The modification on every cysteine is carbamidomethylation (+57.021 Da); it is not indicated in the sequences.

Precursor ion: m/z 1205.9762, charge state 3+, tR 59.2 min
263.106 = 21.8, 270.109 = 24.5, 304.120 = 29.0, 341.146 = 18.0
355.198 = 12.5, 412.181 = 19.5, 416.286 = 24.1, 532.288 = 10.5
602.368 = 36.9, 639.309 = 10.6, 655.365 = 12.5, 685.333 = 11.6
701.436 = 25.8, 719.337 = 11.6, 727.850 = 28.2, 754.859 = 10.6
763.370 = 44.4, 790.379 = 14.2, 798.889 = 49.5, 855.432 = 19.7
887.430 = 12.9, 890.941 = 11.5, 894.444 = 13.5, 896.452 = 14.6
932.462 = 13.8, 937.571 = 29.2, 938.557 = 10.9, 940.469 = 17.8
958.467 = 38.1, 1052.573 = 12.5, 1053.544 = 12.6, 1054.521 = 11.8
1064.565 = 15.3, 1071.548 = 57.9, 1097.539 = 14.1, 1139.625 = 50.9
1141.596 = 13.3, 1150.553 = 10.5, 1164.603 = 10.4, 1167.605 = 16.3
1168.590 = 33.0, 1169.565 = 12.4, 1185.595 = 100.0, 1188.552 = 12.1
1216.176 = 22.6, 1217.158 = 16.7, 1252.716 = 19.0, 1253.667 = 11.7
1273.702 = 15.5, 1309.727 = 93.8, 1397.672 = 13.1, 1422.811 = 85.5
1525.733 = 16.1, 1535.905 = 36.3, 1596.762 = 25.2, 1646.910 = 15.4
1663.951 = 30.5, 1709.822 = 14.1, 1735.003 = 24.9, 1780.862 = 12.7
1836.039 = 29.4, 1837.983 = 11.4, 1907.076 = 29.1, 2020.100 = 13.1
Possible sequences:
- LPSGLGCTTALNPDGAALATAQILGLSDHVVWGIVK (95%)
PTMs: only the fixed ones | Formula: C161H263N43O49S | Calculated monoisotopic mass: 3614.9131 Da | Observed mass: 3614.907 Da | Order taken from the database: L1-G4, L5-C7, P13-D14, G15-A16, S27-D28, H29-V30, G33-K36
Ions assigned:
- b12, 1185.60
- y12, 1309.73
- y13, 1422.81
- b11, 1071.55
- y10, 1139.63
- b10, 958.47
- y5, 602.37
- y14, 1535.91
- y15, 1663.95
- y17, 1836.04
- y8, 937.57
- y18, 1907.08
- y6, 701.44
- b17, 1596.76
- y16, 1735.00
- internal PDG, 270.11
- y4, 416.29
- y24 2+, 1216.18
- internal PDGAA, 412.18
- y11, 1252.72
- internal PDGA, 341.15
- b16, 1525.73
- b14, 1397.67
- b9, 887.43
- b11-H2O, 1053.54
- b4, 355.20
- y12 2+, 655.37
- b7, 685.33

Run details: The biological material was derived from Pocillopora acuta. The proteins underwent trypsin digestion. MS2 spectra: HCD, acquired on Q Exactive HF.